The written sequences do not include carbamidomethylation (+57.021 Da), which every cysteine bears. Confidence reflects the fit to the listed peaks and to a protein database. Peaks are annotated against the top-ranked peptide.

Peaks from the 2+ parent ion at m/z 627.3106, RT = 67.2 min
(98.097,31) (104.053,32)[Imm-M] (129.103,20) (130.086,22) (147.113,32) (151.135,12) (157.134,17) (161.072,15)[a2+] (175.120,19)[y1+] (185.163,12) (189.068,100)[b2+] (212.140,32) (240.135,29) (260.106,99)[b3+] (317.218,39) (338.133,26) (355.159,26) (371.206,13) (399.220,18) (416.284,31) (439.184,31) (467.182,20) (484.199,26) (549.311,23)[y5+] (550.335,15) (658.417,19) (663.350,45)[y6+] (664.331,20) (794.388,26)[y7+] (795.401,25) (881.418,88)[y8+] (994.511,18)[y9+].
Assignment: MGALSMNAGVFR
Estimated confidence: confident, 99%
Mods: none
Precursor mass error: +0.8 ppm
Share of listed intensity explained: 47%
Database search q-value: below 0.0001
From protein: Dipeptidase PepV (pepV, A0A0H2ZMN4)
Organism: Streptococcus pneumoniae
Precursor neutral mass: 1252.607 Da
Residues whose order the peaks leave open: M1-G2, A8-F11

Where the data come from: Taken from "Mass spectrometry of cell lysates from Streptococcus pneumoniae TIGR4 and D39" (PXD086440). The study's record names Streptococcus pneumoniae TIGR4 and Streptococcus pneumoniae D39. Experimental condition: strain: D39; genotype: wild type; material: cell lysate; extract: size-exclusion fractions 4-5, >10 kDa, SDS-PAGE band. The sample was digested using trypsin. MS used: Q Exactive HF.